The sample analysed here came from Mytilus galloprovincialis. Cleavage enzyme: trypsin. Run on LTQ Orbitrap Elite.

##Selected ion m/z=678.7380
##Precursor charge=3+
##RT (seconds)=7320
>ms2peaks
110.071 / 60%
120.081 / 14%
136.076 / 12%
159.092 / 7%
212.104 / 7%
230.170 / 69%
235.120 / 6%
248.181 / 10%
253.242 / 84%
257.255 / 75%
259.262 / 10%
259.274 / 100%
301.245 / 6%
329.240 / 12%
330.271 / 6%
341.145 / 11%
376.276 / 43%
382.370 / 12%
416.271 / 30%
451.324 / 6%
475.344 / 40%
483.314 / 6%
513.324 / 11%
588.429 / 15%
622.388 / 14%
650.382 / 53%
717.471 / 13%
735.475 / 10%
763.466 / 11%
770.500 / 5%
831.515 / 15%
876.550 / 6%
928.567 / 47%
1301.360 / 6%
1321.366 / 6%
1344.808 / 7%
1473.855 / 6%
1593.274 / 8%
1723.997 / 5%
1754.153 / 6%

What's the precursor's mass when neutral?
With 1.00728 as the proton mass, (m/z − 1.00728) × 3 = 2033.192 Da.

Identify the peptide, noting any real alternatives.
1. (tmt)-VSPHLLTEPNEIVK(tmt)	99%

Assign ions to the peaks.
110.071 → immonium H
212.104 → int PN
230.170 → cleaved tag
235.120 → int PH
301.245 → a1
329.240 → b1
341.145 → int EPN
376.276 → y1
416.271 → b2
475.344 → y2
513.324 → b3
588.429 → y3
622.388 → a4
650.382 → b4
717.471 → y4
735.475 → a5
763.466 → b5
831.515 → y5
876.550 → b6
928.567 → y6

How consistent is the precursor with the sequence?
Calculated m/z: 678.7382; error: -0.2 ppm.

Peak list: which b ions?
b1, b2, b3, b4, b5 and b6.